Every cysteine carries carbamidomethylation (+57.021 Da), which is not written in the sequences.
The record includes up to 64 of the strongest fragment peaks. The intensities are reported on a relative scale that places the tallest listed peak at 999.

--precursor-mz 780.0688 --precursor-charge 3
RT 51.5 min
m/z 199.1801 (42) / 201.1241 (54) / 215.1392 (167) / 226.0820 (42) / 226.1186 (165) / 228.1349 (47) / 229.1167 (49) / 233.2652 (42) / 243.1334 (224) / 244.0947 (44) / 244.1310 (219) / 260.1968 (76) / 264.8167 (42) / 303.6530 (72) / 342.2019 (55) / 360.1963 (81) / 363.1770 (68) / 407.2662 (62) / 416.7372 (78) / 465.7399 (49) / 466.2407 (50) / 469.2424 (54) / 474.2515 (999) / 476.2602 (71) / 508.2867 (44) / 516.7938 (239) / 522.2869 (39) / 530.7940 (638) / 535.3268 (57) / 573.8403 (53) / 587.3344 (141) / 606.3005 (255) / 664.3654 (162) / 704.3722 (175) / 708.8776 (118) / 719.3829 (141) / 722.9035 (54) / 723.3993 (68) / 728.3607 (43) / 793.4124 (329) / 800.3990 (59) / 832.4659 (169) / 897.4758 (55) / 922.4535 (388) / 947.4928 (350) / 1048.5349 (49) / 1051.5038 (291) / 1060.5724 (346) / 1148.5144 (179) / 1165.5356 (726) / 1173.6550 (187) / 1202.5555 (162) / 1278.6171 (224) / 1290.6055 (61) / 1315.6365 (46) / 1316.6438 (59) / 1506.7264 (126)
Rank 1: KDPQHIIDIINEEEEQFLK
Chance of being right: 99%
Also possible: n/a
Modified residues: none
Monoisotopic mass: 2337.1852 Da
Mass error: -0.3 ppm
Bond coverage: 15 of 18
Measured neutral mass: 2337.185 Da
Residues the ladder does not order: K1-D2, P3-Q4, L18-K19
Peak assignments: 260.1968 -> y(2), 407.2662 -> y(3), 535.3268 -> y(4), 664.3654 -> y(5), 793.4124 -> y(6), 922.4535 -> y(7), 1051.5038 -> y(8), 1165.5356 -> y(9), 1278.6171 -> y(10), 1506.7264 -> y(12), 244.1310 -> b(2), 469.2424 -> b(4), 606.3005 -> b(5), 303.6530 -> b(5)(2+), 719.3829 -> b(6), 360.1963 -> b(6)(2+), 832.4659 -> b(7), 416.7372 -> b(7)(2+), 947.4928 -> b(8), 474.2515 -> b(8)(2+), 1060.5724 -> b(9), 530.7940 -> b(9)(2+), 1173.6550 -> b(10), 587.3344 -> b(10)(2+), 708.8776 -> b(12)(2+), 1148.5144 -> y(9)-NH3, 226.1186 -> b(2)-H2O, 465.7399 -> b(8)-NH3(2+), 522.2869 -> b(9)-NH3(2+), 201.1241 -> int(ID-CO), 226.0820 -> int(NE-H2O), 228.1349 -> int(IN), 229.1167 -> int(ID), 244.0947 -> int(NE), 342.2019 -> int(IID), 363.1770 -> int(PQH), 476.2602 -> int(PQHI), 704.3722 -> int(PQHIID), 466.2407 -> b(8)-NH3(2+) isotope

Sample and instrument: Species of origin: Nezara viridula. Salivary gland proteomes of two phytophagous stink bugs, the invasive brown marmorated stink bug and the native southern green stink bug, were characterised by LC-MS/MS to compare salivary protein functions relevant to plant-insect interactions. This part of the dataset holds the southern green stink bug sample. The enzyme used for digestion was trypsin. Instrument: Q Exactive Plus.